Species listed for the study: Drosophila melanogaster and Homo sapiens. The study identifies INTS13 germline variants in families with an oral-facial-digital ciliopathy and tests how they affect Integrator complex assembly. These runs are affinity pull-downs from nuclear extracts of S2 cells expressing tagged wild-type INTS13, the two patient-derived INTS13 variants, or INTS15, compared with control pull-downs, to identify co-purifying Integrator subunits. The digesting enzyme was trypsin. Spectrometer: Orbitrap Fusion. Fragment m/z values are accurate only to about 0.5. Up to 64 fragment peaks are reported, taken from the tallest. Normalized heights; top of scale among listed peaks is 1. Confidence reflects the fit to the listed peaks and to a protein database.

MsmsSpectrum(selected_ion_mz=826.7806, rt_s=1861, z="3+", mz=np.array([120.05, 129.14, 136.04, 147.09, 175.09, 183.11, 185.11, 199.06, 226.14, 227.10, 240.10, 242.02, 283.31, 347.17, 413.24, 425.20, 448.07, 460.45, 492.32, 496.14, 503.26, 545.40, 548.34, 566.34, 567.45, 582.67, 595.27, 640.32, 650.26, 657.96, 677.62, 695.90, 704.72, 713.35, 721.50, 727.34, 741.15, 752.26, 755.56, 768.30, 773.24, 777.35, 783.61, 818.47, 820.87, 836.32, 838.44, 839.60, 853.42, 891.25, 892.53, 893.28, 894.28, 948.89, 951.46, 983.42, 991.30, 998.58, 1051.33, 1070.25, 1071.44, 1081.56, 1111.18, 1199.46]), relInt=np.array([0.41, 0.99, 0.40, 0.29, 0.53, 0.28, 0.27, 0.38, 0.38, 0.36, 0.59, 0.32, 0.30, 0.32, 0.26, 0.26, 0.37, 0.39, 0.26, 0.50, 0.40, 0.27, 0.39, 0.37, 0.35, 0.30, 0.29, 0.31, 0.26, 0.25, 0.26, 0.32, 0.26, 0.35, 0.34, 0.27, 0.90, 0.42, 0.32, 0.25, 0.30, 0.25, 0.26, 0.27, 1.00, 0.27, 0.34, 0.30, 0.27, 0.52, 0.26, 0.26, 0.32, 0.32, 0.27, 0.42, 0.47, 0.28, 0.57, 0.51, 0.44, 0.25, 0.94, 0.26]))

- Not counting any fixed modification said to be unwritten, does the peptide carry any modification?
  No, nothing to report.

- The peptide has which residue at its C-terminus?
  R, that is, arginine.

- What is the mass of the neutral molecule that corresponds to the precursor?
  By the relation M = (m/z − 1.00728) × 3, M is 2477.320 Da.

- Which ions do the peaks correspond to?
  120.05	imm F
175.09	y_1
240.10	b_2-H2O
242.02	b_4++
492.32	y_8++
503.26	y_4
548.34	b_10++ or b_15+++
640.32	b_12++
650.26	y_5
704.72	b_13++
721.50	y_6
741.15	y_20+++
818.47	y_7-H2O
820.87	parent-H2O+++
836.32	y_7
948.89	y_17++
983.42	y_8
998.58	y_18++
1070.25	y_9
1111.18	y_20++
1199.46	y_10

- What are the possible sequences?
  - EKPKVELAEAIAESFDAFVTKR - confident

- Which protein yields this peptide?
  Integrator complex subunit 3 (IntS3, Q7PLS8, Drosophila melanogaster), residues 576 to 597.

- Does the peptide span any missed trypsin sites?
  2 in total, after K4 and K21.